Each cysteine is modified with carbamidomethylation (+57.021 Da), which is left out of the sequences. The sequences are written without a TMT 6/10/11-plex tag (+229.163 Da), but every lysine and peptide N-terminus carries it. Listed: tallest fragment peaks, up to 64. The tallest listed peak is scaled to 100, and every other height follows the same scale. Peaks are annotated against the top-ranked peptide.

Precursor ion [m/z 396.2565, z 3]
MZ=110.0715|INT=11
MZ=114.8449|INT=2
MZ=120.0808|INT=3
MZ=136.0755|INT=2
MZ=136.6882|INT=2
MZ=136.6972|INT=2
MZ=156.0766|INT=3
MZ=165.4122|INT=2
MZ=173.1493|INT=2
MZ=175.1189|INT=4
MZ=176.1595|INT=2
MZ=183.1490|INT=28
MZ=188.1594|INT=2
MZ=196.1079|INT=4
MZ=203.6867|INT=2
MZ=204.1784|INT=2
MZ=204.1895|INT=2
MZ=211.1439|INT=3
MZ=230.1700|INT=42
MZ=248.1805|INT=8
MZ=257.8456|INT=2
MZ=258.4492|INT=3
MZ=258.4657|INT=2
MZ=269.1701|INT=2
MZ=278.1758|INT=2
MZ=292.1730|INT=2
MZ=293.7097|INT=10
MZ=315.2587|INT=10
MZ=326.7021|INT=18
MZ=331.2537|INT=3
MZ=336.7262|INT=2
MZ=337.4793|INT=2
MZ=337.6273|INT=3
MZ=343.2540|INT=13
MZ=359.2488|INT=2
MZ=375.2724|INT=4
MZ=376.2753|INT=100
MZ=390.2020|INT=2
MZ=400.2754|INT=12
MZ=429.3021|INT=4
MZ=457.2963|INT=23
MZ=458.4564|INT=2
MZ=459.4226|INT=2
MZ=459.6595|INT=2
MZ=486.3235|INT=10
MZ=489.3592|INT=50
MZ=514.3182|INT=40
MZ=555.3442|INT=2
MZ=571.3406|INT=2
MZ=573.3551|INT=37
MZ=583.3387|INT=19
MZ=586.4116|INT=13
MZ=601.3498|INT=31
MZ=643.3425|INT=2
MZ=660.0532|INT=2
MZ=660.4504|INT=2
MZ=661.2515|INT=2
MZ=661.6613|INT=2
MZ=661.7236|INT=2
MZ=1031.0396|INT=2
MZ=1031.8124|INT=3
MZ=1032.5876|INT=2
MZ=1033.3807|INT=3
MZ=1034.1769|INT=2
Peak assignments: 376.2753 [y1 +K] | 489.3592 [y2 +I] | 586.4116 [y3 +P] | 293.7097 [y3(2+)] | 343.2540 [b1 +I] | 400.2754 [b2 +G] | 457.2963 [b3 +G] | 514.3182 [b4 +G] | 601.3498 [b5 +S] | 359.2488 [y1-17] | 583.3387 [b5-18] | 315.2587 [a1] | 429.3021 [a3] | 486.3235 [a4] | 573.3551 [a5] | 183.1490 [internal-PI-28] | 211.1439 [internal-PI] | 230.1700 [cleaved tag]
Suggested sequence: IGGGSPIK (confidence 99%)
Molecular formula: C48[13C]8H97N11[15N]2O14
Calculated mass: 1185.7487 Da
Precursor error: -0.9 ppm
Backbone bonds with an ion: 7 of 7
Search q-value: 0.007

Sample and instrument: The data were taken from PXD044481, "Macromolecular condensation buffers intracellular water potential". Organism of origin: Mus musculus. Sample conditions: material: primary lung fibroblasts; tmt channels: control, hypoosmotic, hyperosmotic, low temperature, high temperature (duplicates) mixed in one run. The digestion used trypsin. Which instrument and fragmentation? Q Exactive and HCD.